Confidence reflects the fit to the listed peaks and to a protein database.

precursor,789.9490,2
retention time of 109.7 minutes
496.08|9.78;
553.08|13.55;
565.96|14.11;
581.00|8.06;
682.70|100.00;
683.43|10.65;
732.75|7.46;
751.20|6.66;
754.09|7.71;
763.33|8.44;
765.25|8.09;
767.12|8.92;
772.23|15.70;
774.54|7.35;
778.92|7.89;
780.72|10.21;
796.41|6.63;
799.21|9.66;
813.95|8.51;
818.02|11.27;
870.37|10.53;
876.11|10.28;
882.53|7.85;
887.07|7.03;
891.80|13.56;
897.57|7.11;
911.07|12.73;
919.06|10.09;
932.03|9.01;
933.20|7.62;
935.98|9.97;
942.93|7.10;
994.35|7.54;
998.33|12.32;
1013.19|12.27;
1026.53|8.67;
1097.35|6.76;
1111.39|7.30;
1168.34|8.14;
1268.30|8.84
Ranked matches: {"TLPVAVQAFVGSYVK": "near certain"}
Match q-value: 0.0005 | Residues whose order the peaks leave open: T1-L2, P3-V4, F9-V10, S12-K15
Peak annotations: 682.70 y13(2+); 553.08 y5; 998.33 y9; 870.37 y8; 780.72 parent-H2O(2+); 496.08 y4; 799.21 y7; 1026.53 b10; 763.33 b8-NH3; 1168.34 y11; 581.00 b6; 1097.35 y10

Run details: Digestion protease: trypsin. Instrument: Orbitrap Fusion Lumos; fragmentation: CID. Fragment m/z values are accurate only to about 0.5.